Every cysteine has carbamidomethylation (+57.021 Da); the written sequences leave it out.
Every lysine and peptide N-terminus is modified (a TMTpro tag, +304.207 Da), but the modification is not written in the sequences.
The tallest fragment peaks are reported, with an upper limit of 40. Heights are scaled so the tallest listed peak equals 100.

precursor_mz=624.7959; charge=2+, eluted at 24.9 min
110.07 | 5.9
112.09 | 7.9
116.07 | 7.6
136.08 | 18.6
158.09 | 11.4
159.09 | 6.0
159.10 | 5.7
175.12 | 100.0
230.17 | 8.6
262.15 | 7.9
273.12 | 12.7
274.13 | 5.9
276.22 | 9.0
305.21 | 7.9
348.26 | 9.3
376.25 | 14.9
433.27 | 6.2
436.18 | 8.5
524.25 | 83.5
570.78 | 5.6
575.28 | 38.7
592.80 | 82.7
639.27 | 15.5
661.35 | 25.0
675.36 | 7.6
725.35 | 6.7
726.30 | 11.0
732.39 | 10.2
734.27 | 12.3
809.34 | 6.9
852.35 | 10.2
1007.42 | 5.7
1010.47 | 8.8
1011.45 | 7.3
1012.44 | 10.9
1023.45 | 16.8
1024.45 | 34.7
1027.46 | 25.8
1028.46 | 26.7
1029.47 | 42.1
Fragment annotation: 175.12 -> y1+, 524.25 -> y4+, 592.80 -> p-CH4SO++, 661.35 -> b4-CH4SO+, 136.08 -> Imm-Y, 639.27 -> y5+, 376.25 -> b1+, 273.12 -> y2-NH3+, 158.09 -> y1-NH3+, 726.30 -> y6+, 732.39 -> b5-CH4SO+, 348.26 -> a1+, 1010.47 -> b7-CH4SO+, 436.18 -> y3-NH3+, 112.09 -> Imm-R-NH3, 305.21 -> intact tag, 809.34 -> y7-CH4SO+, 725.35 -> b4+
Plausible peptides:
1) AM(+15.99)SDAYDR: 0.99
Modifications: oxidation on M2 | Chemical formula: C45[13C]7H82N12[15N]2O19S | Calculated monoisotopic mass: 1247.5777 Da | Mass error: -0.4 ppm | Cleavages seen: 5 of 7 | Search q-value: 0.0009 | Neutral mass: 1247.577 Da | Cleavage: one end was not made by the enzyme

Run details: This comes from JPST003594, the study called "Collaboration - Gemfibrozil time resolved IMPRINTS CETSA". Species: Homo sapiens. The digestion used trypsin. Fragment spectra were generated by HCD and measured on Q Exactive.